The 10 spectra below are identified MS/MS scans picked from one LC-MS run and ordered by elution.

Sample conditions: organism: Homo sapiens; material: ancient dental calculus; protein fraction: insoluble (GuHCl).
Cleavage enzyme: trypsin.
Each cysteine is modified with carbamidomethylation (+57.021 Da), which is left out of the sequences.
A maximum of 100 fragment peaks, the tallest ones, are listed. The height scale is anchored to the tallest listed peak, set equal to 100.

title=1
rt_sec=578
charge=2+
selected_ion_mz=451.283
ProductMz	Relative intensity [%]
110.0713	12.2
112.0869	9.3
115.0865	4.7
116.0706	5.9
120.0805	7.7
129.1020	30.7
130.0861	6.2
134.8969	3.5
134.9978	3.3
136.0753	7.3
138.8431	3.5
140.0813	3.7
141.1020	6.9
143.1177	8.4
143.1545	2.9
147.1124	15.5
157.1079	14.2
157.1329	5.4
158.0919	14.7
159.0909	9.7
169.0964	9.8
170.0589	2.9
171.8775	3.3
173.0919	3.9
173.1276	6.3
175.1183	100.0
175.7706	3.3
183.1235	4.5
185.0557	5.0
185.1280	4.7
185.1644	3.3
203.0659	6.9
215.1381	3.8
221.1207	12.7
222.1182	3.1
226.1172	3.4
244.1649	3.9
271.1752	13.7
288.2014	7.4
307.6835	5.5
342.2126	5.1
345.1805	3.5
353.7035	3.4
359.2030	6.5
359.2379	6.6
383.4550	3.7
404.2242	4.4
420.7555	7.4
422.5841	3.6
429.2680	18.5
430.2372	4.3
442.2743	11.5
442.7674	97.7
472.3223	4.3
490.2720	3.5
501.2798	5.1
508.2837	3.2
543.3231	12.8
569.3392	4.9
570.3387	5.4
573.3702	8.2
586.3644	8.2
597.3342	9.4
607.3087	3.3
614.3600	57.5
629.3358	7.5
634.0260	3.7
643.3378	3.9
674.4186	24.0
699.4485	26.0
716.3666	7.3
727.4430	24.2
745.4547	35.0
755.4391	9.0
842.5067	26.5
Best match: RATTLALR
How sure: 99%
Order not fixed by the main ion series: none
Marked peaks:
m/z 175.1183: y1
m/z 288.2014: y2
m/z 359.2379: y3
m/z 472.3223: y4
m/z 573.3702: y5
m/z 674.4186: y6
m/z 745.4547: y7
m/z 430.2372: b4
m/z 543.3231: b5
m/z 614.3600: b6
m/z 307.6835: b6++
m/z 727.4430: b7
m/z 157.1079: y1-H2O
m/z 158.0919: y1-NH3
m/z 271.1752: y2-NH3
m/z 342.2126: y3-NH3
m/z 597.3342: b6-NH3
m/z 586.3644: a6
m/z 699.4485: a7
m/z 442.2743: parent-H2O++
m/z 442.7674: parent-NH3++
m/z 157.1329: int. LA-CO
m/z 173.0919: int. AT
m/z 185.1280: int. LA
m/z 215.1381: int. TL
m/z 112.0869: imm(R-NH3)

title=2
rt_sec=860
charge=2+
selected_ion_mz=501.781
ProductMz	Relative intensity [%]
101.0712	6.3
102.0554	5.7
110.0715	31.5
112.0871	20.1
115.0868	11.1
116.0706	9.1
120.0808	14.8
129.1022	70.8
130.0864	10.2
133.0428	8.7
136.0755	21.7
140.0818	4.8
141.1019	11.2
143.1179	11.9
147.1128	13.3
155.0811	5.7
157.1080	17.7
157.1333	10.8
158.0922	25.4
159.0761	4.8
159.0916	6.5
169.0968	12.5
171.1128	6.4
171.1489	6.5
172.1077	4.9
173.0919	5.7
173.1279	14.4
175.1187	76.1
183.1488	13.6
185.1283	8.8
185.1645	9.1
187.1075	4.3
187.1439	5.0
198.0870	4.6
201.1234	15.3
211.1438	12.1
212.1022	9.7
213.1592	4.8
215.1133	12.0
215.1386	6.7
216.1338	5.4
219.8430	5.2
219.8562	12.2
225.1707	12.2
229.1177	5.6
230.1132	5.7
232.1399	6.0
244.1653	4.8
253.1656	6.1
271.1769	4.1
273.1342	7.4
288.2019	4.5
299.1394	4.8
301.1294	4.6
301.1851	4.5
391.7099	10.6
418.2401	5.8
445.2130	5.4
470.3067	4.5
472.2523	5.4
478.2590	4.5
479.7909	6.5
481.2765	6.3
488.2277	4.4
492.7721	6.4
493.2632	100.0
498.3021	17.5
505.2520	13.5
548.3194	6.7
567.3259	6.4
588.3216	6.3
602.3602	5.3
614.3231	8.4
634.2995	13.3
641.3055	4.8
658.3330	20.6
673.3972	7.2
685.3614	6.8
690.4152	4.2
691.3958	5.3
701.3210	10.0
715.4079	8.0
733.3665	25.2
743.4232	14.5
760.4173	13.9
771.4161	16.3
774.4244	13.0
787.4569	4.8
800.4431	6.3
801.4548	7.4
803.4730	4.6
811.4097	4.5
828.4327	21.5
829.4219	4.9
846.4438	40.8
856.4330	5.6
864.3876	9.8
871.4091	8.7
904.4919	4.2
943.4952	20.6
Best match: RLVECLGR
How sure: 99%
Order not fixed by the main ion series: none
Marked peaks:
m/z 175.1187: y1
m/z 232.1399: y2
m/z 505.2520: y4
m/z 634.2995: y5
m/z 733.3665: y6
m/z 846.4438: y7
m/z 498.3021: b4
m/z 658.3330: b5
m/z 771.4161: b6
m/z 828.4327: b7
m/z 157.1080: y1-H2O
m/z 158.0922: y1-NH3
m/z 215.1133: y2-NH3
m/z 488.2277: y4-NH3
m/z 829.4219: y7-NH3
m/z 253.1656: b2-NH3
m/z 481.2765: b4-NH3
m/z 641.3055: b5-NH3
m/z 811.4097: b7-NH3
m/z 470.3067: a4
m/z 743.4232: a6
m/z 800.4431: a7
m/z 492.7721: parent-H2O++
m/z 493.2632: parent-NH3++
m/z 102.0554: imm(E)
m/z 112.0871: imm(R-NH3)
m/z 133.0428: imm(C(cam))

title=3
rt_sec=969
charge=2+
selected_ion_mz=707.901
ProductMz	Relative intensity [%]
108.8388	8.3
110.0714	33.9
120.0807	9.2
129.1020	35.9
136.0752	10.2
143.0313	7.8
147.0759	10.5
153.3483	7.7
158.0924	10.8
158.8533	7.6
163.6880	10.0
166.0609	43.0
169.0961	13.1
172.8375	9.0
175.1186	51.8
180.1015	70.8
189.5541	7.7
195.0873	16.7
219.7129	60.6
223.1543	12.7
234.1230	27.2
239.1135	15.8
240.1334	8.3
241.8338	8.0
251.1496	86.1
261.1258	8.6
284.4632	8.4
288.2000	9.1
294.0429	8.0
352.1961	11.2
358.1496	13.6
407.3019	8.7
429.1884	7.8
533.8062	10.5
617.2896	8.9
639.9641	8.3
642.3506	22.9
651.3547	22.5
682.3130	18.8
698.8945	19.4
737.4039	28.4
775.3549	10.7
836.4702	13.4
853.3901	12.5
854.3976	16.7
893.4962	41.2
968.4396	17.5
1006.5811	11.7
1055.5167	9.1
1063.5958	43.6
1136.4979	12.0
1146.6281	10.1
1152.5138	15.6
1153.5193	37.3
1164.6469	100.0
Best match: IHTGLGVSPQHLR
How sure: 99%
Order not fixed by the main ion series: S8-H11
Marked peaks:
m/z 175.1186: y1
m/z 288.2000: y2
m/z 737.4039: y6
m/z 836.4702: y7
m/z 893.4962: y8
m/z 1006.5811: y9
m/z 1063.5958: y10
m/z 1164.6469: y11
m/z 651.3547: y12++
m/z 251.1496: b2
m/z 352.1961: b3
m/z 158.0924: y1-NH3
m/z 1146.6281: y11-H2O
m/z 642.3506: y12-H2O++
m/z 223.1543: a2
m/z 698.8945: parent-H2O++
m/z 239.1135: int. HT
m/z 110.0714: imm(H)

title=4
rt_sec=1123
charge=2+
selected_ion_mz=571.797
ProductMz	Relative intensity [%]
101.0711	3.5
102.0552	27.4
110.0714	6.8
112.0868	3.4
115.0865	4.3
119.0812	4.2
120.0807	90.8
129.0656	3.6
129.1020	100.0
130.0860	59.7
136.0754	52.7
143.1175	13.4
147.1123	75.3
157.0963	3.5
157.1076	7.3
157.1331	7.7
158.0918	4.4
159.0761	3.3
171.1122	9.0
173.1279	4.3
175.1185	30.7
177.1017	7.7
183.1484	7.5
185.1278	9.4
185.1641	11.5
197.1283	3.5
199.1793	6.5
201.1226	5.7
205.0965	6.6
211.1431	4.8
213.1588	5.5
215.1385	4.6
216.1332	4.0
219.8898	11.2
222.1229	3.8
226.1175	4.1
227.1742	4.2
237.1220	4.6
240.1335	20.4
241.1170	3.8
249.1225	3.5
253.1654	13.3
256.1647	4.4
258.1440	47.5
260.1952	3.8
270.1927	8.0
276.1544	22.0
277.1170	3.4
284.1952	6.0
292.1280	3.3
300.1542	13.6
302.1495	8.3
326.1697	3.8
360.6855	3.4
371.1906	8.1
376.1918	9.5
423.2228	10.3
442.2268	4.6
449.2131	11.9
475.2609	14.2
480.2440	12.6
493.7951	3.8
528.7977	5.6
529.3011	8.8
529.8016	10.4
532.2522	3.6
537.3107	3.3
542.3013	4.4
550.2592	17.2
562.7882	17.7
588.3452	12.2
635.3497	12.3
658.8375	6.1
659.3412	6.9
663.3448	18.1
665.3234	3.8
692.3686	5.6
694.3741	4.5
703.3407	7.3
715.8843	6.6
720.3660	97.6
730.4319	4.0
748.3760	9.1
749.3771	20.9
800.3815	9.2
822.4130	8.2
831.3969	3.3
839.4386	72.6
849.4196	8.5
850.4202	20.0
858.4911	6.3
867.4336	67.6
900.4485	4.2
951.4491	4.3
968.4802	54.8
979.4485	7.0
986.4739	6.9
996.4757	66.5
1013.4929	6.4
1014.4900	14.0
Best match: RYETLGFEK
How sure: 99%
Order not fixed by the main ion series: Y2-E3
Marked peaks:
m/z 147.1123: y1
m/z 276.1544: y2
m/z 423.2228: y3
m/z 480.2440: y4
m/z 694.3741: y6
m/z 986.4739: y8
m/z 449.2131: b3
m/z 550.2592: b4
m/z 663.3448: b5
m/z 720.3660: b6
m/z 360.6855: b6++
m/z 867.4336: b7
m/z 996.4757: b8
m/z 129.1020: y1-H2O
m/z 130.0860: y1-NH3
m/z 258.1440: y2-H2O
m/z 532.2522: b4-H2O
m/z 703.3407: b6-NH3
m/z 849.4196: b7-H2O
m/z 979.4485: b8-NH3
m/z 635.3497: a5
m/z 692.3686: a6
m/z 839.4386: a7
m/z 968.4802: a8
m/z 562.7882: parent-H2O++
m/z 143.1175: int. LG-CO
m/z 171.1122: int. LG
m/z 177.1017: int. GF-CO
m/z 197.1283: int. TL-H2O
m/z 205.0965: int. GF
m/z 215.1385: int. TL
m/z 249.1225: int. FE-CO
m/z 277.1170: int. FE
m/z 102.0552: imm(E)
m/z 112.0868: imm(R-NH3)
m/z 120.0807: imm(F)
m/z 136.0754: imm(Y)

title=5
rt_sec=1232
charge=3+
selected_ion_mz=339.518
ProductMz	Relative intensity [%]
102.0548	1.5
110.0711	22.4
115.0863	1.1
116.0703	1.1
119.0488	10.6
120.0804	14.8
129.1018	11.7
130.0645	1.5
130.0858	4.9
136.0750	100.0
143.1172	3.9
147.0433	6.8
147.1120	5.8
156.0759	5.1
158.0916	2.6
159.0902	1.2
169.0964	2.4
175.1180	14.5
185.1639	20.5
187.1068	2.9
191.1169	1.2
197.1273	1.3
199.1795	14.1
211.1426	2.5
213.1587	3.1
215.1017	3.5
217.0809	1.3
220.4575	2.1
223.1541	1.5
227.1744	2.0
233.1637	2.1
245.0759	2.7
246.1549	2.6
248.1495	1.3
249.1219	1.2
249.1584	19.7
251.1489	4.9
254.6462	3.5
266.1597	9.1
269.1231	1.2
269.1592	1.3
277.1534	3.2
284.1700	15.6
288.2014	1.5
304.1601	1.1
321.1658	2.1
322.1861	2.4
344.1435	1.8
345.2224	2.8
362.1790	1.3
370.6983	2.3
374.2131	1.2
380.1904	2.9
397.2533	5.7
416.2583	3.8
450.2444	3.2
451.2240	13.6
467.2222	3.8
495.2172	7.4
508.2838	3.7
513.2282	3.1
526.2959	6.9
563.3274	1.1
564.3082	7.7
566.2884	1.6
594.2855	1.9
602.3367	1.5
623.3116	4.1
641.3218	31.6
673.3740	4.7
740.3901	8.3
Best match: YLVDELHK
How sure: 99%
Order not fixed by the main ion series: Y1-L2
Marked peaks:
m/z 147.1120: y1
m/z 284.1700: y2
m/z 397.2533: y3
m/z 526.2959: y4
m/z 641.3218: y5
m/z 321.1658: y5++
m/z 740.3901: y6
m/z 370.6983: y6++
m/z 277.1534: b2
m/z 129.1018: y1-H2O
m/z 130.0858: y1-NH3
m/z 266.1597: y2-H2O
m/z 508.2838: y4-H2O
m/z 254.6462: y4-H2O++
m/z 623.3116: y5-H2O
m/z 249.1584: a2
m/z 185.1639: int. LV-CO
m/z 187.1068: int. VD-CO
m/z 213.1587: int. LV
m/z 215.1017: int. VD
m/z 217.0809: int. DE-CO
m/z 223.1541: int. LH-CO
m/z 245.0759: int. DE
m/z 251.1489: int. LH
m/z 344.1435: int. VDE
m/z 362.1790: int. ELH-H2O
m/z 380.1904: int. ELH
m/z 495.2172: int. DELH
m/z 102.0548: imm(E)
m/z 110.0711: imm(H)
m/z 136.0750: imm(Y)

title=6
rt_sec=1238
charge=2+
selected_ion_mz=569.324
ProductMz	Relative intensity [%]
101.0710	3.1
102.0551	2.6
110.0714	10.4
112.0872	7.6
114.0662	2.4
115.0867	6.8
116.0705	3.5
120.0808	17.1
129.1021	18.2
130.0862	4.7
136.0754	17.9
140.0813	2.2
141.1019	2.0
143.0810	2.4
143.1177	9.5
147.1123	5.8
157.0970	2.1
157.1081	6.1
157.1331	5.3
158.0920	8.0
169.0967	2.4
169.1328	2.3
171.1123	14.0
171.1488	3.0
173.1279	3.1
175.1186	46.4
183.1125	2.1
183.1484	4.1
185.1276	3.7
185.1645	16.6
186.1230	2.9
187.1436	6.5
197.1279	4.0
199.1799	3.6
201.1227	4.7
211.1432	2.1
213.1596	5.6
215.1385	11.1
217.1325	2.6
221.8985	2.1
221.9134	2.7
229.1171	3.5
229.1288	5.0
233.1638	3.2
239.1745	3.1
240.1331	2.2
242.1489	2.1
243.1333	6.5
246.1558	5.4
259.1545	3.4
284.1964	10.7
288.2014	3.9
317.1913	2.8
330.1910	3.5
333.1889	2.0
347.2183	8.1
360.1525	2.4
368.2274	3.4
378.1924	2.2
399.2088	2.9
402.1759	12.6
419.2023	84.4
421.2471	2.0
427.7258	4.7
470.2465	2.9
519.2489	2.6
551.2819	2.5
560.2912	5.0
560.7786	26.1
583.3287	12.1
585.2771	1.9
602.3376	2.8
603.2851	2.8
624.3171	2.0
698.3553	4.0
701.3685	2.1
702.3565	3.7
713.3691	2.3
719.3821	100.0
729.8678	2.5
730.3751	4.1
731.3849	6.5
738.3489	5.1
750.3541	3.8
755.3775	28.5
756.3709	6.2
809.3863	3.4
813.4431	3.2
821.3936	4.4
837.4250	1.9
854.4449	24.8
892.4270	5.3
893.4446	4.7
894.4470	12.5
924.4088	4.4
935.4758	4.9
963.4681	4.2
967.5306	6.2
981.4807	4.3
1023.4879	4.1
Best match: VAIVGDLAHSR
How sure: 99%
Order not fixed by the main ion series: V1-A2, H9-S10
Marked peaks:
m/z 175.1186: y1
m/z 399.2088: y3
m/z 470.2465: y4
m/z 583.3287: y5
m/z 698.3553: y6
m/z 755.3775: y7
m/z 378.1924: y7++
m/z 854.4449: y8
m/z 427.7258: y8++
m/z 967.5306: y9
m/z 171.1123: b2
m/z 284.1964: b3
m/z 157.1081: y1-H2O
m/z 158.0920: y1-NH3
m/z 738.3489: y7-NH3
m/z 837.4250: y8-NH3
m/z 143.1177: a2
m/z 110.0714: imm(H)
m/z 112.0872: imm(R-NH3)

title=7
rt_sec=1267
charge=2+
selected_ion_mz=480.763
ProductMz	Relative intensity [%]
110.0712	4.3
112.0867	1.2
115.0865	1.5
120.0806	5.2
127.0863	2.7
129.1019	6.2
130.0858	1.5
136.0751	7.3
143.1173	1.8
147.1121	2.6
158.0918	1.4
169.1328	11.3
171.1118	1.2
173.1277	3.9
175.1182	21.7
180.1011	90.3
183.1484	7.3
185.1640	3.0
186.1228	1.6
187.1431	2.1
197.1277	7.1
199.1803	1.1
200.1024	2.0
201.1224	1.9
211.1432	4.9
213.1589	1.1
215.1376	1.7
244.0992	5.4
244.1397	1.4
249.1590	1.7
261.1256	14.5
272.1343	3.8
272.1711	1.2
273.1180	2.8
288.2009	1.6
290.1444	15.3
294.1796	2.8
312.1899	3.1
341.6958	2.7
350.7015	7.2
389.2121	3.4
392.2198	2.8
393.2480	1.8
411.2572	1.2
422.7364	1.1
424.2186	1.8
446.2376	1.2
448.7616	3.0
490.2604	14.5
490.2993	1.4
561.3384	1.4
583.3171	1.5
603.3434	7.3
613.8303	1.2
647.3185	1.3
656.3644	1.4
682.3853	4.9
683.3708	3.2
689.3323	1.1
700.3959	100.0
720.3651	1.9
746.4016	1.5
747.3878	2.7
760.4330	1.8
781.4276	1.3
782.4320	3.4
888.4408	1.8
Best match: LM[Oxidation]PLTVDR
How sure: 99%
Order not fixed by the main ion series: none
Marked peaks:
m/z 175.1182: y1
m/z 290.1444: y2
m/z 389.2121: y3
m/z 490.2604: y4
m/z 603.3434: y5
m/z 700.3959: y6
m/z 350.7015: y6++
m/z 424.2186: y7++
m/z 261.1256: b2
m/z 158.0918: y1-NH3
m/z 272.1343: y2-H2O
m/z 273.1180: y2-NH3
m/z 682.3853: y6-H2O
m/z 683.3708: y6-NH3
m/z 341.6958: y6-H2O++
m/z 392.2198: y7-CH4SO++
m/z 197.1277: b2-CH4SO
m/z 294.1796: b3-CH4SO
m/z 448.7616: parent-CH4SO++
m/z 173.1277: int. TV-CO
m/z 183.1484: int. PL-CO
m/z 187.1431: int. LT-CO
m/z 201.1224: int. TV
m/z 211.1432: int. PL
m/z 215.1376: int. LT
m/z 312.1899: int. PLT
m/z 411.2572: int. PLTV
m/z 112.0867: imm(R-NH3)

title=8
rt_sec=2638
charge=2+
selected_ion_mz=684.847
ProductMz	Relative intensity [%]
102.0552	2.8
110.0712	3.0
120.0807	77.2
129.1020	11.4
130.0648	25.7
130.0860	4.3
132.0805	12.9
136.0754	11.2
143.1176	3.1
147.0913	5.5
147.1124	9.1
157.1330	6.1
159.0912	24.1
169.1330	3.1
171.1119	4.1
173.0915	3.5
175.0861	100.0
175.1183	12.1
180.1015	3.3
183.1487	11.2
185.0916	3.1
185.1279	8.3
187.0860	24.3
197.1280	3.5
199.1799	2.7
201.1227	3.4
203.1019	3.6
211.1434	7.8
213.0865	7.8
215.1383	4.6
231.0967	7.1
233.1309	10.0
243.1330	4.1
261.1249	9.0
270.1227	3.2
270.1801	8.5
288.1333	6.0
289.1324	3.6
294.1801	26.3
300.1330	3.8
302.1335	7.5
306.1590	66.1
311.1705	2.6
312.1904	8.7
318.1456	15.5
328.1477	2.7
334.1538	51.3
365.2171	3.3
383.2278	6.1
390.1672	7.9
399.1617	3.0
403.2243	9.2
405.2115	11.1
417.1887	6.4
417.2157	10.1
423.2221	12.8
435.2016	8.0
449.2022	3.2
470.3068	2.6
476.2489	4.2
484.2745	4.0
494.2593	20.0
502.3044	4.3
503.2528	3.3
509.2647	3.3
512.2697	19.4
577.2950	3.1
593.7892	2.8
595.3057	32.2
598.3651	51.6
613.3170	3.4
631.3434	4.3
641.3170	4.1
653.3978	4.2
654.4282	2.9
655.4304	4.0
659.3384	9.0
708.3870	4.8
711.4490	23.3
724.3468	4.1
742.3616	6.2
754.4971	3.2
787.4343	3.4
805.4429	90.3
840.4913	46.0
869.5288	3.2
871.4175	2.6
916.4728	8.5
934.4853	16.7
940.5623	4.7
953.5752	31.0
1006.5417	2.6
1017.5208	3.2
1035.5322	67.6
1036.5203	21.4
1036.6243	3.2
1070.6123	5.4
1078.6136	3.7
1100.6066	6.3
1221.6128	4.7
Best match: FWTEPITAEFK
How sure: 99%
Order not fixed by the main ion series: none
Marked peaks:
m/z 147.1124: y1
m/z 294.1801: y2
m/z 423.2221: y3
m/z 494.2593: y4
m/z 595.3057: y5
m/z 708.3870: y6
m/z 805.4429: y7
m/z 403.2243: y7++
m/z 934.4853: y8
m/z 1035.5322: y9
m/z 1221.6128: y10
m/z 334.1538: b2
m/z 435.2016: b3
m/z 129.1020: y1-H2O
m/z 130.0860: y1-NH3
m/z 405.2115: y3-H2O
m/z 476.2489: y4-H2O
m/z 577.2950: y5-H2O
m/z 787.4343: y7-H2O
m/z 916.4728: y8-H2O
m/z 1017.5208: y9-H2O
m/z 509.2647: y9-H2O++
m/z 417.1887: b3-H2O
m/z 306.1590: a2
m/z 173.0915: int. TA
m/z 183.1487: int. PI-CO
m/z 197.1280: int. IT-H2O
m/z 203.1019: int. TE-CO
m/z 211.1434: int. PI
m/z 213.0865: int. TE-H2O
m/z 215.1383: int. IT
m/z 231.0967: int. TE
m/z 270.1227: int. WT-H2O
m/z 288.1333: int. WT
m/z 302.1335: int. TAE
m/z 312.1904: int. PIT
m/z 328.1477: int. TEP
m/z 383.2278: int. PITA
m/z 449.2022: int. TAEF
m/z 512.2697: int. PITAE
m/z 659.3384: int. PITAEF
m/z 102.0552: imm(E)
m/z 120.0807: imm(F)
m/z 159.0912: imm(W)

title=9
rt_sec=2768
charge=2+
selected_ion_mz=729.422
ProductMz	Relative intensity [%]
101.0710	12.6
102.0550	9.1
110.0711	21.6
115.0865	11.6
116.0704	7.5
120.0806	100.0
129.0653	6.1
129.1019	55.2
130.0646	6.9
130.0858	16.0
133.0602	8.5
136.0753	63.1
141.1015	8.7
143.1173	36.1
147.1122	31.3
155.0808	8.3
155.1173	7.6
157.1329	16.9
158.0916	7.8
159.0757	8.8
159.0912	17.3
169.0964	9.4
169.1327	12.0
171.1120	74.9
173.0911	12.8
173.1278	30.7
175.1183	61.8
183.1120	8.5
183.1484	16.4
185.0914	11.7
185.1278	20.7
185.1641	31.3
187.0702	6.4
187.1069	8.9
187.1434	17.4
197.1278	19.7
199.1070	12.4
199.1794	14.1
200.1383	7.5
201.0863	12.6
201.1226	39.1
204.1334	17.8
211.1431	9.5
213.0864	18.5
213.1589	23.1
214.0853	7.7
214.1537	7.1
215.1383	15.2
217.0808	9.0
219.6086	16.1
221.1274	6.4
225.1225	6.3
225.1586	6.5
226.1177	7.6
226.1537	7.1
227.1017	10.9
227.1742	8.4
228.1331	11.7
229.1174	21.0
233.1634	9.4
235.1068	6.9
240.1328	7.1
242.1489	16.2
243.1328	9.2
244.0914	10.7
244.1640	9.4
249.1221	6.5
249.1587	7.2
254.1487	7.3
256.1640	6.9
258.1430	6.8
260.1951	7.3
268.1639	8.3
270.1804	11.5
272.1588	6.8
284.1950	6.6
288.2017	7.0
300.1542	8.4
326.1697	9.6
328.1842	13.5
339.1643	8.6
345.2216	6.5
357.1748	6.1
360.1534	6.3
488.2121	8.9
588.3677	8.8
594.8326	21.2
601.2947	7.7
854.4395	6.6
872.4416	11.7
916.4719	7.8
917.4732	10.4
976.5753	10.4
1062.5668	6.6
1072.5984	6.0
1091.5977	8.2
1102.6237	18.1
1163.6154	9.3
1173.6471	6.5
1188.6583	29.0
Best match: AVVPDFQLSLAIGK
How sure: 99%
Order not fixed by the main ion series: A1-V2, F6-L8, S9-I12
Marked peaks:
m/z 147.1122: y1
m/z 204.1334: y2
m/z 588.3677: y6
m/z 976.5753: y9
m/z 1091.5977: y10
m/z 1188.6583: y11
m/z 594.8326: y11++
m/z 171.1120: b2
m/z 270.1804: b3
m/z 129.1019: y1-H2O
m/z 130.0858: y1-NH3
m/z 187.1069: y2-NH3
m/z 143.1173: a2
m/z 242.1489: int. AIG
m/z 254.1487: int. SLA-H2O
m/z 272.1588: int. SLA
m/z 360.1534: int. PDF
m/z 488.2121: int. PDFQ
m/z 601.2947: int. PDFQL
m/z 101.0710: imm(Q)
m/z 120.0806: imm(F)

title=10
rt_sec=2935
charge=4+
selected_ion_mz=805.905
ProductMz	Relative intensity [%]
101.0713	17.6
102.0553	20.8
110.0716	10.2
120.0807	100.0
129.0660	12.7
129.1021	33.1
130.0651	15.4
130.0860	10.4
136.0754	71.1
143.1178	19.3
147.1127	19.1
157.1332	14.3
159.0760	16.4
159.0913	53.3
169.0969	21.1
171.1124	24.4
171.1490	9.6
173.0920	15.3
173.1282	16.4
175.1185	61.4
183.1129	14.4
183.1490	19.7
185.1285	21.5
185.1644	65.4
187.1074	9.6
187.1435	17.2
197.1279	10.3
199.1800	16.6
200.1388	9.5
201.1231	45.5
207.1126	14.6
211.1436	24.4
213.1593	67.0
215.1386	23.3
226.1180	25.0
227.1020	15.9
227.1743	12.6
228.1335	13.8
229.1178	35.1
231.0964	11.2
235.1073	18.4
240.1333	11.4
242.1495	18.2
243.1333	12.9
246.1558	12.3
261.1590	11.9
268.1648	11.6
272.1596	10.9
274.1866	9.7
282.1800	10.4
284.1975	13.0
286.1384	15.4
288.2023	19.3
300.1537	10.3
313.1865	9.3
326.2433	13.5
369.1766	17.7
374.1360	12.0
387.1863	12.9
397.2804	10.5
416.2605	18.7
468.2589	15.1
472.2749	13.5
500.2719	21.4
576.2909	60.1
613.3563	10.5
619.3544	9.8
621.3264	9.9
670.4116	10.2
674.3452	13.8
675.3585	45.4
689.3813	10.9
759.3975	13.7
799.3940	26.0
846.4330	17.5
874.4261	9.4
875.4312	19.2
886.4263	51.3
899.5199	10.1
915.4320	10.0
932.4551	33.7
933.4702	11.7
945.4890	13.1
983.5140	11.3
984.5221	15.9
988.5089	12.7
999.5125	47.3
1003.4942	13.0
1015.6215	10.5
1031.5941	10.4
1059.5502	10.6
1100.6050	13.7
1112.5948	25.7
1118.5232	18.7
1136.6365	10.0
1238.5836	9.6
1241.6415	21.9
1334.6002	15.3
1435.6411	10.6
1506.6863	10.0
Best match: IVIAYEPIWAIGTGETATSEDAQEVCGAIR
How sure: 99%
Order not fixed by the main ion series: I1-V2, Y5-E6, P7-I8, W9-T16, S19-E20, Q23-E24, G27-A28
Marked peaks:
m/z 175.1185: y1
m/z 288.2023: y2
m/z 416.2605: y4
m/z 576.2909: y5
m/z 675.3585: y6
m/z 932.4551: y8
m/z 1003.4942: y9
m/z 1118.5232: y10
m/z 1334.6002: y12
m/z 1435.6411: y13
m/z 1506.6863: y14
m/z 213.1593: b2
m/z 326.2433: b3
m/z 397.2804: b4
m/z 689.3813: b6
m/z 899.5199: b8
m/z 915.4320: y8-NH3
m/z 185.1644: a2
m/z 242.1495: int. AIG
m/z 272.1596: int. IGT
m/z 284.1975: int. VIA
m/z 468.2589: int. PIWA
m/z 101.0713: imm(Q)
m/z 102.0553: imm(E)
m/z 136.0754: imm(Y)
m/z 159.0913: imm(W)